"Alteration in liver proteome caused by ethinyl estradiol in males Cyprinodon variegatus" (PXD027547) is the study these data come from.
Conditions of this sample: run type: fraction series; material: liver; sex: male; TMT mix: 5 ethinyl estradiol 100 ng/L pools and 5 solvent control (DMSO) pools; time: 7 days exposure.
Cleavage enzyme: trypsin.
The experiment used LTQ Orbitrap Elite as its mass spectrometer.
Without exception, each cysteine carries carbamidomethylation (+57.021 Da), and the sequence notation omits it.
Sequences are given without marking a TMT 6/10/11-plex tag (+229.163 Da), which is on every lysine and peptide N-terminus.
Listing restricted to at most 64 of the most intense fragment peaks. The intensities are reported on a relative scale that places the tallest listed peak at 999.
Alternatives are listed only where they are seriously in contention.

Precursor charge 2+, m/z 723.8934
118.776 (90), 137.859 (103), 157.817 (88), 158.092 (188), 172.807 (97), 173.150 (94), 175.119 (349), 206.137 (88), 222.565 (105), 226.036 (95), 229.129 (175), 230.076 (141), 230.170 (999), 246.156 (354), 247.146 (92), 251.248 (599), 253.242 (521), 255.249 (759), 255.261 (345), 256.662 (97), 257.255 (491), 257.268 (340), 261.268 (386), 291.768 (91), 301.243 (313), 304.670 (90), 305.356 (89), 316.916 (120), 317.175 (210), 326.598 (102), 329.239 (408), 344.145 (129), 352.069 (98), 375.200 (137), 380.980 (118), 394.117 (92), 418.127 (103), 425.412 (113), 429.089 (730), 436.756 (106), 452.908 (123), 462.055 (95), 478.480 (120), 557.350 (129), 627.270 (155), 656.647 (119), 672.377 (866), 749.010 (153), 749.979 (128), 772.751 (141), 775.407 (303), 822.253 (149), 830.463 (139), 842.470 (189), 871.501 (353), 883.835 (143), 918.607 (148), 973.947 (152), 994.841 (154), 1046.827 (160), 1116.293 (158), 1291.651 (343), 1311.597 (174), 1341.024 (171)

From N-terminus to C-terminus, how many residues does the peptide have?
Residue count: 10.

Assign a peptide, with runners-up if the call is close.
VVEDWLTEAR
Certainty: high

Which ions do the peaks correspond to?
m/z 158.092: y1-NH3
m/z 175.119: y1
m/z 229.129: y2-NH3
m/z 230.170: intact tag
m/z 246.156: y2
m/z 301.243: a1
m/z 329.239: b1
m/z 344.145: internal VED
m/z 375.200: y3
m/z 557.350: b3
m/z 672.377: b4
m/z 775.407: y6

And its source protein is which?
MICOS complex subunit MIC60 (A0A3Q2DCU4), residues 638 to 647.

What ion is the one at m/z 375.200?
The m/z 375.200 peak is y3, meaning the last 3 residues (EAR), charge 1+.

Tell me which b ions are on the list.
b1, b3 and b4.